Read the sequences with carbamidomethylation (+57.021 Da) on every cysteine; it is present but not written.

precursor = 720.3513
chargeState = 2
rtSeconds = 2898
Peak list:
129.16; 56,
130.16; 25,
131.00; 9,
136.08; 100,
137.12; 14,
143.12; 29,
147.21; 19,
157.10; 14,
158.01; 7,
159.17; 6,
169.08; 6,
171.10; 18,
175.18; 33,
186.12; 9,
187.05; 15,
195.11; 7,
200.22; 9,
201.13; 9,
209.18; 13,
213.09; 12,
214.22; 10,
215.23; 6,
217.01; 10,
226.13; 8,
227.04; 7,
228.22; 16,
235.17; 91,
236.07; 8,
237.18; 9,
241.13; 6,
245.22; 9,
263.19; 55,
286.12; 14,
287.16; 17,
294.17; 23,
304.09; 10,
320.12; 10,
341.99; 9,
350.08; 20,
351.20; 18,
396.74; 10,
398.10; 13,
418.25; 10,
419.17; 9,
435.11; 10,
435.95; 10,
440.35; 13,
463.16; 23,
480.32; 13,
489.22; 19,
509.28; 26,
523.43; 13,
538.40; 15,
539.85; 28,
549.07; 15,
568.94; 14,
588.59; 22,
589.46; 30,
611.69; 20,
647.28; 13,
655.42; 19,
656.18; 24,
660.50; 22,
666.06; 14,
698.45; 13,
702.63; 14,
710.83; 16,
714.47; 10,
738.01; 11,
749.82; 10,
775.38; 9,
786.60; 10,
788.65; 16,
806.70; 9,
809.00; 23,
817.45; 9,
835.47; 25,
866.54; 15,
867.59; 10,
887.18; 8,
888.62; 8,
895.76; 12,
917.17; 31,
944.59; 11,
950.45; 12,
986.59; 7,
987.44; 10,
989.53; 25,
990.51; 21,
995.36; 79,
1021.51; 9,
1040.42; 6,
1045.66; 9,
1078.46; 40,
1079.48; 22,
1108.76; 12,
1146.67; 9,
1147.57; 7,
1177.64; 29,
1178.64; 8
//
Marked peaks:
- y1-H2O, 129.16
- imm Y, 136.08
- y1, 147.21
- a2, 235.17
- b2-H2O, 245.22
- b2, 263.19
- y2, 294.17
- y7++, 418.25
- y10++, 539.85
- y11++, 589.46
- y6, 698.45
- y7-H2O, 817.45
- y7, 835.47
- y8, 950.45
- y9, 1021.51
- y10, 1078.46
- y10 M+1, 1079.48
- y11, 1177.64
- y11 M+1, 1178.64
Peptide call: VYVGADHAGFEFK
Estimated confidence: very high, 99%
PTMs: none
Calculated mass: 1438.6881 Da
Bond coverage: 8 of 12
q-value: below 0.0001
Protein: Ribose-5-phosphate isomerase B (MSMEI_4566, I7FQK1)
Position in protein: 3-15
Measured neutral mass: 1438.688 Da
Residues whose order the peaks leave open: V1-Y2, A8-E11

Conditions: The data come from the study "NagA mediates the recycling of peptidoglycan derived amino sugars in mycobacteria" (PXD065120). Organism of origin: Mycolicibacterium smegmatis. Experimental condition: material: whole cells; medium: Middlebrook 7H9; time: mid-exponential phase (OD600 0.8); genotype: nagA deletion mutant. The protease here was trypsin. Spectrometer: Orbitrap Fusion. The fragment scans are low resolution (about ±0.5 m/z).